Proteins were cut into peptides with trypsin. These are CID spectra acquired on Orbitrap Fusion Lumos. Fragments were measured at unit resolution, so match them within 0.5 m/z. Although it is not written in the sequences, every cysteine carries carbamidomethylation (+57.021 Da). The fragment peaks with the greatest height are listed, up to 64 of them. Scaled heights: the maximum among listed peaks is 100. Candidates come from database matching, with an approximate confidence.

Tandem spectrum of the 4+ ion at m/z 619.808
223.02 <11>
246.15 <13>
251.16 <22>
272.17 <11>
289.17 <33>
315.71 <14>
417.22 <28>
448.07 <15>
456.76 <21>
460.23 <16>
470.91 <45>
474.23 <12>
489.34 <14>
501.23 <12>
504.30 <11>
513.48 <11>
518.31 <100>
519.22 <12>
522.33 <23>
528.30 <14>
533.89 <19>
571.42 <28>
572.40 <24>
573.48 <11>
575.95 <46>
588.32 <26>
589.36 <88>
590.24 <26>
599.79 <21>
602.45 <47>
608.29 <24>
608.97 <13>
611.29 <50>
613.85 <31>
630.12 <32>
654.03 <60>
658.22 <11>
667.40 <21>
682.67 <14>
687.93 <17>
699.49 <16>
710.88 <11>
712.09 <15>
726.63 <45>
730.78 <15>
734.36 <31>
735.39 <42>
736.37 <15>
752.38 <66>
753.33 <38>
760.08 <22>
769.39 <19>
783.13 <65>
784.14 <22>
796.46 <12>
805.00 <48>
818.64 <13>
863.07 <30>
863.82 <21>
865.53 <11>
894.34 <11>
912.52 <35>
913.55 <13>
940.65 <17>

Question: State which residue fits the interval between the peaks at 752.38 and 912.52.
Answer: The step is 160.14; cysteine (C) with carbamidomethylation has residue mass 160.03 and matches it.

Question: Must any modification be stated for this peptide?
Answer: No, nothing to report.

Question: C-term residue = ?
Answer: Arginine, i.e. R.

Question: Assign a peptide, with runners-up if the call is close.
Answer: KVHPHLIDPPSDDICYATQNR, 99%

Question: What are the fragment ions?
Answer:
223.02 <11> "?"
246.15 <13> "?"
251.16 <22> "?"
272.17 <11> "y2-NH3"
289.17 <33> "y2"
315.71 <14> "?"
417.22 <28> "y3"
448.07 <15> "?"
456.76 <21> "y7++"
460.23 <16> "?"
470.91 <45> "b8++"
474.23 <12> "?"
489.34 <14> "?"
501.23 <12> "y4-NH3"
504.30 <11> "?"
513.48 <11> "y8++"
518.31 <100> "y4"
519.22 <12> "y4 13C"
522.33 <23> "?"
528.30 <14> "?"
533.89 <19> "?"
571.42 <28> "?"
572.40 <24> "?"
573.48 <11> "?"
575.95 <46> "b15+++"
588.32 <26> "?"
589.36 <88> "y5"
590.24 <26> "y5 13C"
599.79 <21> "?"
602.45 <47> "?"
608.29 <24> "?"
608.97 <13> "?"
611.29 <50> "b11++"
613.85 <31> "?"
630.12 <32> "b16+++"
654.03 <60> "b17+++"
658.22 <11> "?"
667.40 <21> "?"
682.67 <14> "?"
687.93 <17> "?"
699.49 <16> "?"
710.88 <11> "?"
712.09 <15> "?"
726.63 <45> "b13++"
730.78 <15> "?"
734.36 <31> "?"
735.39 <42> "?"
736.37 <15> "?"
752.38 <66> "y6"
753.33 <38> "y6 13C"
760.08 <22> "?"
769.39 <19> "?"
783.13 <65> "b14++"
784.14 <22> "?"
796.46 <12> "?"
805.00 <48> "?"
818.64 <13> "?"
863.07 <30> "b15++"
863.82 <21> "?"
865.53 <11> "?"
894.34 <11> "?"
912.52 <35> "y7"
913.55 <13> "y7 13C"
940.65 <17> "b8"